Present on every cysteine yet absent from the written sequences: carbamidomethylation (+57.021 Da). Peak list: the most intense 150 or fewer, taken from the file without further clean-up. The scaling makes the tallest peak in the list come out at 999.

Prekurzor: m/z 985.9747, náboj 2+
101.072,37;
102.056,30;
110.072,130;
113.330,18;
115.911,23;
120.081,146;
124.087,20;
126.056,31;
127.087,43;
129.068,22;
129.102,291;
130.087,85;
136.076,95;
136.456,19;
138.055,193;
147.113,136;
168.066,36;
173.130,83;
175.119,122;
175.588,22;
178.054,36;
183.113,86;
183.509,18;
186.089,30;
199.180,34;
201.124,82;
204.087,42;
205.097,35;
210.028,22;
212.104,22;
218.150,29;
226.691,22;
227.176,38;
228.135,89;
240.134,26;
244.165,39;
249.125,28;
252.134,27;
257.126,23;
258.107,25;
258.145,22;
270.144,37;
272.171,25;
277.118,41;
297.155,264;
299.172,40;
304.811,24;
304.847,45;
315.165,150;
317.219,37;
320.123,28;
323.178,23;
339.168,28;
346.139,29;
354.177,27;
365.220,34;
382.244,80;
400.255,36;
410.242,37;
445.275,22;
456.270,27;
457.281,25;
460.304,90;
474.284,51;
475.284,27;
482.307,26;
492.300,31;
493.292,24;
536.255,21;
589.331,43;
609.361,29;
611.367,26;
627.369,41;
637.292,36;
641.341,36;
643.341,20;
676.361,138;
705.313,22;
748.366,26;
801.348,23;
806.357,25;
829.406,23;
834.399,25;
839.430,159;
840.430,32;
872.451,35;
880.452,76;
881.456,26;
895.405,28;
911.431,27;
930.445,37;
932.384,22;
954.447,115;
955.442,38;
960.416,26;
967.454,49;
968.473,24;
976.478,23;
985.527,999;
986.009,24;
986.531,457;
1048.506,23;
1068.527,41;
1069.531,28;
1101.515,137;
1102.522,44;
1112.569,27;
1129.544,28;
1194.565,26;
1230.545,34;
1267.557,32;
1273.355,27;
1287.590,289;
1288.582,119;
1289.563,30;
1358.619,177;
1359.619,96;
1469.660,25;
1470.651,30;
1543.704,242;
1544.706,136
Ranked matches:
1) GGLSIGQAGEFDYSGSQAVK - 0.99
Chemical formula: C85H131N23O31
Theoretical neutral mass: 1969.9381 Da
Precursor error: -1.7 ppm
Organism: Homo sapiens
Stretches of unproven order: G1-L3, G6-Q7, G15-S16, A18-V19
Labelled peaks: 101.072 = Q immonium, 102.056 = E immonium, 120.081 = F immonium, 129.102 = y1-H2O, 130.087 = y1-NH3, 136.076 = Y immonium, 147.113 = y1, 173.130 = int. LS-CO, 183.113 = int. LS-H2O, 186.089 = int. GQ, 201.124 = int. LS, 228.135 = b3, 240.134 = int. GLS-H2O, 249.125 = int. EF-CO, 257.126 = int. GQA, 258.107 = int. AGE, 258.145 = int. GLS, 277.118 = int. EF, 297.155 = b4-H2O, 299.172 = int. IGQ, 315.165 = b4, 317.219 = y3, 410.242 = b5-H2O, 445.275 = y4, 589.331 = y6, 676.361 = y7, 839.430 = y8, 840.430 = y8+i, 954.447 = y9, 1101.515 = y10, 1102.522 = y10+i, 1230.545 = y11, 1287.590 = y12, 1358.619 = y13, 1359.619 = y13+i, 1469.660 = y14-NH3, 1470.651 = y14-NH3+i, 1543.704 = y15, 1544.706 = y15+i

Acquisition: Organism: Homo sapiens. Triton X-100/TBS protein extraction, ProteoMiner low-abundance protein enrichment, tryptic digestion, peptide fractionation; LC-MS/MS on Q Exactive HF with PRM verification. Conditions of this sample: material: liver tissue; method: LC-MS/MS, Q Exactive HF. Fragmentation: HCD.